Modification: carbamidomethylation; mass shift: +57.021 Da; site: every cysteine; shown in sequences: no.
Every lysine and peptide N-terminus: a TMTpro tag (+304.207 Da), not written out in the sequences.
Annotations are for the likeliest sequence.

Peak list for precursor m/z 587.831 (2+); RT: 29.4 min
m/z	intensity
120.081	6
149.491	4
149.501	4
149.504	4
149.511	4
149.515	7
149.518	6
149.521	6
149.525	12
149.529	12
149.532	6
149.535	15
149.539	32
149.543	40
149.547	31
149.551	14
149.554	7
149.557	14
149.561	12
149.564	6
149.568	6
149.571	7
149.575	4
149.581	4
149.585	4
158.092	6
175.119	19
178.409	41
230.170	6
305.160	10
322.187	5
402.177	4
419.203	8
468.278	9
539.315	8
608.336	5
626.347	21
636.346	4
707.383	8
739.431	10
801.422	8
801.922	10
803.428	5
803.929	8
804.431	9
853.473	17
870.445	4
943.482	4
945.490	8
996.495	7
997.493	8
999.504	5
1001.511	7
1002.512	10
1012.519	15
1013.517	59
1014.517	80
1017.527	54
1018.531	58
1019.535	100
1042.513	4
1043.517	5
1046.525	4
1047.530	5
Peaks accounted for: y1 +R = 175.119, y2 +F = 322.187, y5 +SLN = 636.346, y6 +A = 707.383, b1 +Y = 468.278, b2 +A = 539.315, b3 +S = 626.347, b4 +L = 739.431, b5 +N = 853.473, y1-NH3 = 158.092, y2-NH3 = 305.160, y3-NH3 = 419.203, b3-H2O = 608.336, imm. F = 120.081
Candidate: YASLNFR
Est. probability: 85%
PTMs: only the fixed ones
Formula: C48[13C]7H84N12[15N]2O14
Protein's organism: Homo sapiens
Peptide ends: one end was not made by the enzyme

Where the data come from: Species of origin: Homo sapiens. Experimental condition: strain: HCT116; material: cell lysate; extract: soluble fraction after 48-58 °C heat gradient; multiplexed treatments: water control, O-acetyl-ADP-ribose, ADP-ribose, nicotinamide, NAD, AMP (1 mM each). Protease: trypsin. How were the spectra acquired? On Orbitrap Fusion Lumos, using HCD.